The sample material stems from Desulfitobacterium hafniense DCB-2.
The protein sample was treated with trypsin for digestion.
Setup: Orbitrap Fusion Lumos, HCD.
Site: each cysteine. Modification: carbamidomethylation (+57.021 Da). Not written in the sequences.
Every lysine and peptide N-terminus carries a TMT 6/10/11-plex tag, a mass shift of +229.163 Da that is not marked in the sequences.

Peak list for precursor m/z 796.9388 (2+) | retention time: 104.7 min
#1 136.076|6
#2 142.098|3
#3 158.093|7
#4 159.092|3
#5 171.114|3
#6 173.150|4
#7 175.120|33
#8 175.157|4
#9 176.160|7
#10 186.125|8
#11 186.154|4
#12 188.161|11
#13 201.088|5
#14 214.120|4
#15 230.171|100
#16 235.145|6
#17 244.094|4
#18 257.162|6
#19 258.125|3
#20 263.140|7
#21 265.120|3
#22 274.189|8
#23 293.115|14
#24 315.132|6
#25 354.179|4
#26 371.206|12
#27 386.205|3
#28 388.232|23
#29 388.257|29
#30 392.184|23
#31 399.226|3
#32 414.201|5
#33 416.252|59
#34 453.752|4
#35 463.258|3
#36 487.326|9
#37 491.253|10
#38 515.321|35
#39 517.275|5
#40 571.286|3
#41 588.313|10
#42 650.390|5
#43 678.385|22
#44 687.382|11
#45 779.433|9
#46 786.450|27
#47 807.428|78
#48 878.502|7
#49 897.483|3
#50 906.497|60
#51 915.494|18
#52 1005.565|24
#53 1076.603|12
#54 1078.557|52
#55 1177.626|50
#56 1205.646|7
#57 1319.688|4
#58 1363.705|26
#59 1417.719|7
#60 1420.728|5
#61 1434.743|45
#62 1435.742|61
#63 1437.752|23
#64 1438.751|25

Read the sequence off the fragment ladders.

Taking the precursor at m/z 796.9388 with its charge of 2+, we get a neutral mass of 1591.863 Da.

Take water plus a proton (19.018) as the start and read the y series from the C-terminus:
y1 175.120: +156.102 = R
y2 274.189: +99.069 = V
y3 388.232: +114.043 = N
y4 517.275: +129.043 = E
y5 588.313: +71.038 = A
y6 687.382: +99.069 = V
y7 786.450: +99.068 = V
y8 915.494: +129.044 = E
y9 1078.557: +163.063 = Y
y10 1177.626: +99.069 = V
MH+ - last y ion: 415.24 = W with the terminal +229.16

b series from the N-terminal end, starting value H+ (1.007):
b1 416.252: +415.245 = W with the terminal +229.16
b2 515.321: +99.069 = V
b3 678.385: +163.064 = Y
b4 807.428: +129.043 = E
b5 906.497: +99.069 = V
b6 1005.565: +99.068 = V
b7 1076.603: +71.038 = A
b8 1205.646: +129.043 = E
b9 1319.688: +114.042 = N
The last b ion falls 255.17 short of MH+ minus water, which corresponds to perhaps R + V (order unknown)

WVYEVVAENVR, calculated mass 1591.856 Da, is the peptide that was matched.

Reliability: firm, 99%
Ions assigned: 175.120 y1+, 274.189 y2+, 388.232 y3+, 517.275 y4+, 588.313 y5+, 687.382 y6+, 786.450 y7+, 915.494 y8+, 1078.557 y9+, 1177.626 y10+, 416.252 b1+, 515.321 b2+, 678.385 b3+, 807.428 b4+, 906.497 b5+, 1005.565 b6+, 1076.603 b7+, 1205.646 b8+, 1319.688 b9+, 158.093 y1-NH3+, 257.162 y2-NH3+, 371.206 y3-NH3+, 571.286 y5-NH3+, 897.483 y8-H2O+, 388.257 a1+, 487.326 a2+, 650.390 a3+, 779.433 a4+, 878.502 a5+, 171.114 int VA, 186.125 int NV-CO, 201.088 int AE, 214.120 int NV, 235.145 int VY-CO, 244.094 int EN, 263.140 int VY, 265.120 int YE-CO, 293.115 int YE, 315.132 int AEN, 392.184 int VYE, 399.226 int EVVA, 414.201 int VAEN, 491.253 int VYEV, 136.076 imm(Y), 159.092 imm(W), 230.171 whole tag